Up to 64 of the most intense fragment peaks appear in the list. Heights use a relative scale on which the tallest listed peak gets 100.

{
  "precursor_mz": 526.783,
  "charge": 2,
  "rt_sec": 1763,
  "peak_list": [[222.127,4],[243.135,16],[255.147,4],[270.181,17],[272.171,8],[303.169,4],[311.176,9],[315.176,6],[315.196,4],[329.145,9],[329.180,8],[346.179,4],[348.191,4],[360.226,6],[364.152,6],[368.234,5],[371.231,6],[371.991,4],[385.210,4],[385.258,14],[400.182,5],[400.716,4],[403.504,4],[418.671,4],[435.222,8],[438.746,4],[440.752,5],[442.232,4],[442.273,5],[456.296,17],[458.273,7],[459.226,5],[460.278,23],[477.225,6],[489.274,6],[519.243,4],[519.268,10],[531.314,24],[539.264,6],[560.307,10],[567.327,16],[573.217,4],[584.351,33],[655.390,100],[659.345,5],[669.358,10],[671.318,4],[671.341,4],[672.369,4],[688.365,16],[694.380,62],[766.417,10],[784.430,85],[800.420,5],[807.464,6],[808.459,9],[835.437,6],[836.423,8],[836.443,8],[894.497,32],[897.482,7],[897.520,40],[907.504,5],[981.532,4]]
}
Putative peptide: ASSLYALEAK
Confidence: near certain
Mods: none
Matched intensity: 24%
Source protein: DeoR-family transcriptional regulator (CCNA_01151, A0A0H3C5Q6)
Protein positions: 101-110
Neutral mass: 1051.551 Da
Order not shown by the fragments: L7-K10
Explained peaks: {"y4": 460.278, "y5": 531.314, "y6": 694.380, "y7": 807.464, "y8": 894.497, "y9": 981.532, "y3-H2O": 329.180, "y8-H2O^2+": 438.746, "b7-H2O": 688.365, "internal LYA": 348.191, "internal ALEA": 385.210}
Further peaks fit a co-eluting peptide: GVIEAQALPR (2+), giving b3 270.181, y2 272.171, y3 385.258, y4 456.296, y5 584.351, y6 655.390, b7 669.358, y7 784.430, y8 897.520

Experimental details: Sampled organism(s): Caulobacter vibrioides NA1000. Sample details: strain: NA1000; material: whole cells. Digestion was done with trypsin. Instrument used: timsTOF Pro.